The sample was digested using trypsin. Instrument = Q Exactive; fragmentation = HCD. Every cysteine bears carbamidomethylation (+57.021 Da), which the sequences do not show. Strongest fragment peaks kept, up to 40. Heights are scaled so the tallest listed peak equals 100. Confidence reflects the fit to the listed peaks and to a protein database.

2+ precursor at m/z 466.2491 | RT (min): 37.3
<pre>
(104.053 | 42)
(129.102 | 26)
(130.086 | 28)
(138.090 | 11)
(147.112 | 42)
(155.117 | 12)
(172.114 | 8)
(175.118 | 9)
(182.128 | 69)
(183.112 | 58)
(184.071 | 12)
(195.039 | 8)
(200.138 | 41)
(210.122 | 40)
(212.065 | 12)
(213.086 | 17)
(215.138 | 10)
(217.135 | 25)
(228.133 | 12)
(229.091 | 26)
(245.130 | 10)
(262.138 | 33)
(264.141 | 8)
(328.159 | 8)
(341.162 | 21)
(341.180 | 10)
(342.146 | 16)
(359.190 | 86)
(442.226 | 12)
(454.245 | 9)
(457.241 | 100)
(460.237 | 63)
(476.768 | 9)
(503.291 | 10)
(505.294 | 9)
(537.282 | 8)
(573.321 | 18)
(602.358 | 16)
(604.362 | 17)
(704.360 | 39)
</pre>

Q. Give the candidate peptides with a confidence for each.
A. QVMITPDK (prob. 99%)

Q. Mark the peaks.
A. y1+ +K 147.112, y2+ +D 262.138, y3+ +P 359.190, y4+ +T 460.237, y5+ +I 573.321, y6+ +M 704.360, b2+ +QV 228.133, y1-H2O+ 129.102, y1-NH3+ 130.086, y3-H2O+ 341.180, y4-H2O+ 442.226, b2-H2O+ 210.122, b3-H2O+ 341.162, b3-NH3+ 342.146, b4-H2O+ 454.245, a2+ 200.138, p-H2O++ 457.241, internal PD 213.086, internal IT 215.138, internal MI-CO 217.135, internal MI 245.130, imm. M 104.053

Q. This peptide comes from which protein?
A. D-lactate dehydratase (Bm1804, A0A0H5S602), residues 83 to 90.

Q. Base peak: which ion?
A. Peak at m/z 457.241, assigned p-H2O++: the whole peptide after loss of water.

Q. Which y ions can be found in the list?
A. y1, y2, y3, y4, y5 and y6.